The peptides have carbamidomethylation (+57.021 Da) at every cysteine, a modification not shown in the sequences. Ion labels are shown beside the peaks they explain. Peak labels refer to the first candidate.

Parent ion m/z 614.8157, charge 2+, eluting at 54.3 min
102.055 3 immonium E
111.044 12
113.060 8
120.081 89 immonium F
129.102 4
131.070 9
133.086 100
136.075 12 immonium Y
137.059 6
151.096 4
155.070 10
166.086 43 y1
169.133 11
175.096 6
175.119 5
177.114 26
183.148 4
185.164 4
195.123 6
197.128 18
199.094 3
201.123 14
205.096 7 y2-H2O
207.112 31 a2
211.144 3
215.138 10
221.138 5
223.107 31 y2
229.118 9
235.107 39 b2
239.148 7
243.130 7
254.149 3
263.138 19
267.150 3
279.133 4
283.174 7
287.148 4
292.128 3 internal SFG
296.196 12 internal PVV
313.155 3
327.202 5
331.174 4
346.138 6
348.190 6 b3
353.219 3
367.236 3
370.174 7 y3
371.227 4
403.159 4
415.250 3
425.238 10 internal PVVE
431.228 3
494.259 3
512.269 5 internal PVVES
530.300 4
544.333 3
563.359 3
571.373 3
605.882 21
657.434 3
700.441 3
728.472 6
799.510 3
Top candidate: AYLPVVESFGF
Conf.: 0.98
Molecular formula: C61H85N11O16; Error: -0.6 ppm; Bonds covered: 5 of 10; Precursor neutral mass: 1227.617 Da; Peptide ends: one end was not made by the enzyme

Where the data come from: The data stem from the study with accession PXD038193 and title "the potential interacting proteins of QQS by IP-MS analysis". Sample source (organism): Arabidopsis thaliana. Experimental condition: material: anthers; time: flower stage 12-15; genotype: QQS overexpression (35S:QQS-Flag); extract: anti-FLAG immunoprecipitation. The digesting enzyme was trypsin. Acquisition: HCD on LTQ.